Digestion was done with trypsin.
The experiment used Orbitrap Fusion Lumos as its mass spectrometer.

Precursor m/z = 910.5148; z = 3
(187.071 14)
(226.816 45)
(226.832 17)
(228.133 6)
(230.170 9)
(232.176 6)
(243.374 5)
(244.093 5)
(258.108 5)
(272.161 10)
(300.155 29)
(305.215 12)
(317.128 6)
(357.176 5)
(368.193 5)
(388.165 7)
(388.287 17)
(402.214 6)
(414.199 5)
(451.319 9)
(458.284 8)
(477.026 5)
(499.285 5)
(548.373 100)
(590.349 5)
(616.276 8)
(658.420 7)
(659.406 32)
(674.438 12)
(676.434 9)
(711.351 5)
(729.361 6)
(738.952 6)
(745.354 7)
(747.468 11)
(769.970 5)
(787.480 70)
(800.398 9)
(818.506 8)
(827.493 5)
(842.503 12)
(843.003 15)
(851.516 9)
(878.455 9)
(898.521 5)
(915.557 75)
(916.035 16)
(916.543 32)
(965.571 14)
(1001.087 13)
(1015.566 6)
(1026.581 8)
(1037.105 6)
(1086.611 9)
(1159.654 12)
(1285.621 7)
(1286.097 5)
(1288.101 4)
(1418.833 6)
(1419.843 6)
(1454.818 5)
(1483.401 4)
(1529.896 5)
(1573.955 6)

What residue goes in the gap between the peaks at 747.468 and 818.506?
The residue matching the gap of 71.038 is alanine (A), residue mass 71.037.

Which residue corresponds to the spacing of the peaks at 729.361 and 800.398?
Here the gap is 71.037, a match for alanine (A) with its residue mass of 71.037.

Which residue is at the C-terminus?
Lysine, i.e. K.

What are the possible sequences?
GEILGGMAAVEQPEK[+304.2071]PAAQPK[+304.2071] (0.90)

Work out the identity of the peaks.
y(1): 451.319
y(2): 548.373
y(3): 676.434
y(4): 747.468
y(5): 818.506
y(6): 915.557
y(6)++: 458.284
y(7)++: 674.438
y(8)++: 738.952
y(9): 1573.955
y(9)++: 787.480
y(10)++: 851.516
y(11)++: 916.035
y(12)++: 965.571
y(13)++: 1001.087
b(2): 187.071
b(3): 300.155
b(8): 729.361
b(9): 800.398
y(3)-H2O: 658.420
y(3)-NH3: 659.406
y(6)-NH3: 898.521
y(10)-H2O++: 842.503
y(10)-NH3++: 843.003
b(8)-H2O: 711.351
a(3): 272.161
internal LGG: 228.133
internal EQ: 258.108
internal GGMA: 317.128
internal VEQ: 357.176
internal PAAQ: 368.193
internal PEK[+304.2071]PA: 827.493
tag ion: 305.215
y(11)++ iso1: 916.543

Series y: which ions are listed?
y1, y2, y3, y4, y5, y6, y7, y8, y9, y10, y11, y12 and y13.